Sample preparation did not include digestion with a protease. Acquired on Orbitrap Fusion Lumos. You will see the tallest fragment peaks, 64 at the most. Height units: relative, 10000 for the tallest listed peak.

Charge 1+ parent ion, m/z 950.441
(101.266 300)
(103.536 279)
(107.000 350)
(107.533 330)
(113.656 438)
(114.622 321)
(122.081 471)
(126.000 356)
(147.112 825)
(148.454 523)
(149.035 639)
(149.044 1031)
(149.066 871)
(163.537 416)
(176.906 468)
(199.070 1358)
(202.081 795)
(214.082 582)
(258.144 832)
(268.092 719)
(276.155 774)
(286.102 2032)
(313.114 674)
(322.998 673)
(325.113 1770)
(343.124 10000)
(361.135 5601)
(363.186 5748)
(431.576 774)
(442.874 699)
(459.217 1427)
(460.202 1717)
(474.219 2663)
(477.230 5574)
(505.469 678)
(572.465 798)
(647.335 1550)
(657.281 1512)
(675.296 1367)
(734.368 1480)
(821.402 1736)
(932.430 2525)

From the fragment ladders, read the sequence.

Given a precursor m/z of 950.441 and a charge of 1+, the neutral mass equals 949.434 Da.

y ladder, starting at 19.018 for water plus a proton, read from the C-terminus:
y1 147.112: +128.094 = K
y2 276.155: +129.043 = E
y3 363.186: +87.031 = S
y4 477.230: +114.044 = N
y6 647.335: +170.105 = a gap that fits A + V, or G + L/I (order open)
y7 734.368: +87.033 = S
y8 821.402: +87.034 = S
MH+ - last y ion: 129.04 = perhaps E

Beginning at a proton (1.007), read the b ions from the N-terminus:
b? 361.135: +360.128 = an unresolved gap
b? 474.219: +113.084 = L/I
b? 675.296: +201.077 = a gap that fits N + S (order open)
Step from the last b ion to MH+ less water: 257.13 = a gap that fits A + W, or E + K, or R + T (order open)

Across the two ladders, b 361.135 to the complement of y 647.335: 57.02 = G

These singly charged ions give only part of the sequence: [129.04]SSGLNSEK. L is written for L/I.

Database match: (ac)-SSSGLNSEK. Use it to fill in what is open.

(ac)-S accounts for the 129.04 gap (calc. 129.043).
Calculated mass 949.435 Da; observed 949.434 Da.

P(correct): 0.99
Fragment ions:
147.112 → y1
202.081 → internal-NS
258.144 → y2-H2O
276.155 → y2
343.124 → b4-H2O
361.135 → b4
363.186 → y3
459.217 → y4-H2O
460.202 → y4-NH3
474.219 → b5
477.230 → y4
647.335 → y6
657.281 → b7-H2O
675.296 → b7
734.368 → y7
821.402 → y8
932.430 → precursor-H2O